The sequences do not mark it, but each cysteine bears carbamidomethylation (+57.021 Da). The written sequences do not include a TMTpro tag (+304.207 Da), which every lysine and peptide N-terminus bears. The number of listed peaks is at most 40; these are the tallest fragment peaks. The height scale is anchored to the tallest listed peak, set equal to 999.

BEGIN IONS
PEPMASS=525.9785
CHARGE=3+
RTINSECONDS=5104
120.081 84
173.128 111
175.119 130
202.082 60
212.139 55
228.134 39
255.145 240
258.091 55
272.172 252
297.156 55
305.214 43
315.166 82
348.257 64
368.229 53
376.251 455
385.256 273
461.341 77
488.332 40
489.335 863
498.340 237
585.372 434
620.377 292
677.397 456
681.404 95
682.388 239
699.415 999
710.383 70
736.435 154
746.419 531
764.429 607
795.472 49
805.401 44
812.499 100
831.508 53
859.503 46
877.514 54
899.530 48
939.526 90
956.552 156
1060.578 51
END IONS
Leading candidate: AIMGSINSILPR
How sure: 0.99
PTMs: only the fixed ones
Theoretical neutral mass: 1574.9139 Da
Intensity explained: 93%
Source protein: Very-long-chain 3-oxoacyl-CoA reductase (Hsd17b12, Q6P7R8)
Protein positions: 276-287
Protein's organism: Rattus norvegicus
Termini: one end was not made by the enzyme
Order not fixed by the main ion series: none
Identified fragments: 699.415 = y6 | 489.335 = b2 | 764.429 = b5 | 746.419 = b5-H2O | 677.397 = b4 | 376.251 = b1 | 585.372 = y5 | 620.377 = b3 | 385.256 = y3 | 272.172 = y2 | 255.145 = y2-NH3 | 682.388 = y6-NH3 | 498.340 = y4 | 956.552 = y9 | 736.435 = a5 | 175.119 = y1 | 812.499 = y7 | 681.404 = y6-H2O | 939.526 = y9-NH3 | 315.166 = int(SIN) | 461.341 = a2 | 348.257 = a1 | 202.082 = int(NS) | 297.156 = int(SIN-H2O) | 877.514 = b6 | 368.229 = y3-NH3 | 1060.578 = b8-H2O | 795.472 = y7-NH3 | 899.530 = y8 | 859.503 = b6-H2O | 305.214 = tag ion | 228.134 = int(IN)

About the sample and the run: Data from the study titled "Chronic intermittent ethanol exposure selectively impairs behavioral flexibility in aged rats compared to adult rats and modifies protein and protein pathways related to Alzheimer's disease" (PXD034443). Origin (species): Rattus norvegicus. Experimental condition: material: hippocampus; time: aged (70 weeks old at start); tmt mix: ethanol gavage and water gavage rats; fraction: 22. Protein cleavage by trypsin. Data acquired on Q Exactive HF.